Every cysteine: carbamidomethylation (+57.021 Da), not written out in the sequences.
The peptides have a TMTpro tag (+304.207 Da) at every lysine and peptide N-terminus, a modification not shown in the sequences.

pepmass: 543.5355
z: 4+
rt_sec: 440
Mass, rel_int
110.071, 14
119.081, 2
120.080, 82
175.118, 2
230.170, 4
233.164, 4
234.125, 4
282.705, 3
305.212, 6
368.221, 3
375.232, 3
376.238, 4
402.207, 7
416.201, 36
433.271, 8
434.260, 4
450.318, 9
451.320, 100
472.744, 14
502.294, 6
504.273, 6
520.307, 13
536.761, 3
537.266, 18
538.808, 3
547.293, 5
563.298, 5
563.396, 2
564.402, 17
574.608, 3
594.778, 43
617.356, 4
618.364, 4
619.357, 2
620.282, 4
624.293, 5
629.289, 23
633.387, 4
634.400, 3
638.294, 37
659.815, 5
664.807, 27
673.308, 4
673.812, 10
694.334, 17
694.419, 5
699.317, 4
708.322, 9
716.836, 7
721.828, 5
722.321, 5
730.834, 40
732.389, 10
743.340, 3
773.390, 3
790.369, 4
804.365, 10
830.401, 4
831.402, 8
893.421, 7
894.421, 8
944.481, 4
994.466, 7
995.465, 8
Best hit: EEMHLEDSANFIK 99%
Mods: only the fixed ones
Share of listed intensity explained: 72%
Bond coverage: 12 of 12
From protein: Sarcoplasmic/endoplasmic reticulum calcium ATPase 2 (ATP2A2, P16615)
Location: 573-585
Precursor neutral mass: 2170.113 Da
Fragment assignments:
110.071: H immonium
120.080: F immonium
282.705: y2++
305.212: whole tag
416.201: b4++
434.260: b1
451.320: y1
472.744: b5++
537.266: b6++
563.298: b2
564.402: y2
594.778: b7++
629.289: b8-H2O++
638.294: b8++
664.807: b9-H2O++
673.812: b9++
694.334: b3
721.828: b10-H2O++
722.321: b10-NH3++
730.834: b10++
804.365: b11++
831.402: b4
944.481: b5

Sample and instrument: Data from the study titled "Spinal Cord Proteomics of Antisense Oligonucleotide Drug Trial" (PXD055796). The sample originates from Homo sapiens. Post-mortem spinal cord tissue from C9orf72 ALS patients treated with the antisense oligonucleotide BIIB078, untreated C9orf72 ALS cases and controls was profiled by global proteomics to assess target engagement and proteome changes. Samples were TMT-multiplexed in two batches, each fractionated offline by high-pH reversed-phase chromatography. The peptides result from digestion with trypsin. Instrument: Orbitrap Astral; fragmentation: HCD.